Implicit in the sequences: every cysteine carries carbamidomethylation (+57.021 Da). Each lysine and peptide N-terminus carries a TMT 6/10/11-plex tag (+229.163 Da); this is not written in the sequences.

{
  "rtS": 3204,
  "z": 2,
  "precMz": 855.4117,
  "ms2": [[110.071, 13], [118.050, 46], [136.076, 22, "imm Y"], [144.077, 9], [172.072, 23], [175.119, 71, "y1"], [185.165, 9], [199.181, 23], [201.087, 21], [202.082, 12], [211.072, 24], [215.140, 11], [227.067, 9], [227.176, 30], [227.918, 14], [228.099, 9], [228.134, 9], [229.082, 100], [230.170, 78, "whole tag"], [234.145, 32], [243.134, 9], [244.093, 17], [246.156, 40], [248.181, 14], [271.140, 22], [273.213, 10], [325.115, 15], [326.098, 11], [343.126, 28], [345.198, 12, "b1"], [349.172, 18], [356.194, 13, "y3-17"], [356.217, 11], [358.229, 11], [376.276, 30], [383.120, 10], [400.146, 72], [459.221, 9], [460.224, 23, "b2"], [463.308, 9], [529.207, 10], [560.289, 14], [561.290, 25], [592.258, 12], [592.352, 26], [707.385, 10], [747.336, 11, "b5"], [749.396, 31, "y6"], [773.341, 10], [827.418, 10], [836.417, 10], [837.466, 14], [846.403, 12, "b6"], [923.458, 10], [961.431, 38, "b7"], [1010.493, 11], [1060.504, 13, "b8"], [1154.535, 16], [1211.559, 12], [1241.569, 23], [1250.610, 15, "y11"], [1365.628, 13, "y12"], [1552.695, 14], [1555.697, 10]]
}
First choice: DDSAEVDVYNPTR (confidence 99%)
Modifications: only the fixed ones
Bonds covered: 7 of 12
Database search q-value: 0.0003
Source protein: Kelch-like protein 21 (KLHL21, Q9UJP4)
Position in protein: 477-489
Organism: Homo sapiens
Measured neutral mass: 1708.809 Da
Order taken from the database: S3-E5, Y9-T12

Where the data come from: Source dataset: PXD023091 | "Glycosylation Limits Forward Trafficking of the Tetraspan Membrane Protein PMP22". Biological source: Homo sapiens. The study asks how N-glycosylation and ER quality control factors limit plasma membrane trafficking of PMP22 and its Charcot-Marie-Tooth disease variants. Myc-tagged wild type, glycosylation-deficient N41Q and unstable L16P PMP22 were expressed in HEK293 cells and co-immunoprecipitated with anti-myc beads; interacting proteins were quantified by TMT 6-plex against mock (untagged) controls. The digest was prepared with trypsin. The data were collected using HCD fragmentation.